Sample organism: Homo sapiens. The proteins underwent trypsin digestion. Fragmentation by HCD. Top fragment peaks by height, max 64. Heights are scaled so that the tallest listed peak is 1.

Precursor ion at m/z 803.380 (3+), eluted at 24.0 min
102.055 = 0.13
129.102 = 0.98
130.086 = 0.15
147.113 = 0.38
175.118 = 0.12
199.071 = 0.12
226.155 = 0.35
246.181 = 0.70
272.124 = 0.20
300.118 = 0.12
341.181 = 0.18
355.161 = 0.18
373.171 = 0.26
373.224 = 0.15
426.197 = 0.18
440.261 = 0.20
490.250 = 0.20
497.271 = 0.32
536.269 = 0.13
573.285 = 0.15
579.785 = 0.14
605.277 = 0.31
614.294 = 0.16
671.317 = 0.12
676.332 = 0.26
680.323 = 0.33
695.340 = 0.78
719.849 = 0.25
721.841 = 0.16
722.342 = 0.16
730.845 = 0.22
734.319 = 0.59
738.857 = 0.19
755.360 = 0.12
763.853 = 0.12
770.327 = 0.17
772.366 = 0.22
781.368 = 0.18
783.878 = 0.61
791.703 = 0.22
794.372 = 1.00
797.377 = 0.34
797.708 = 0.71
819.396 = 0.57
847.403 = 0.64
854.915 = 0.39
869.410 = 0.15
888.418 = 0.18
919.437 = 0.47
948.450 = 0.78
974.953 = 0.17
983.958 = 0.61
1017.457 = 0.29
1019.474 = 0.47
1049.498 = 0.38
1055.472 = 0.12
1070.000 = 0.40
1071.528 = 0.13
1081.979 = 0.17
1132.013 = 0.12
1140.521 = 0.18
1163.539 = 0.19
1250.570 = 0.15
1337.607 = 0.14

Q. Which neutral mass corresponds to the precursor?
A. 2407.118 Da, where the mass equals 3 times (m/z − 1.00728).

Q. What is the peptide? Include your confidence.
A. {"KPDGVKESTESSNTTIEDEDVK": "almost certain"}

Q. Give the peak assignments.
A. y1 at 147.11; y2 at 246.18; y4 at 490.25; y5 at 605.28; y6 at 734.32; y7 at 847.40; y8 at 948.45; y9 at 1049.50; y10 at 1163.54; y11 at 1250.57; y12 at 1337.61; y21 2+ at 1140.52; b2 at 226.16; b3 at 341.18; b5 at 497.27; b10 at 1071.53; b10 2+ at 536.27; b11 2+ at 579.79; b13 2+ at 680.32; b14 2+ at 730.85; b15 2+ at 781.37; b20 2+ at 1081.98; y1-H2O at 129.10; y1-NH3 at 130.09; y21-NH3 2+ at 1132.01; b12-H2O 2+ at 614.29; b13-H2O 2+ at 671.32; b14-H2O 2+ at 721.84; b15-H2O 2+ at 772.37; parent-H2O 3+ at 797.38; parent-NH3 3+ at 797.71; DGV internal at 272.12; imm(E) at 102.06; b14-H2O 2+ 13C at 722.34

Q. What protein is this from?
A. Calcium/calmodulin-dependent protein kinase type II subunit delta (CAMK2D, Q13557), residues 323 to 344.

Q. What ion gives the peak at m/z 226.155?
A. What appears at m/z 226.155 is b2, namely the first 2 residues (KP), charge 1+.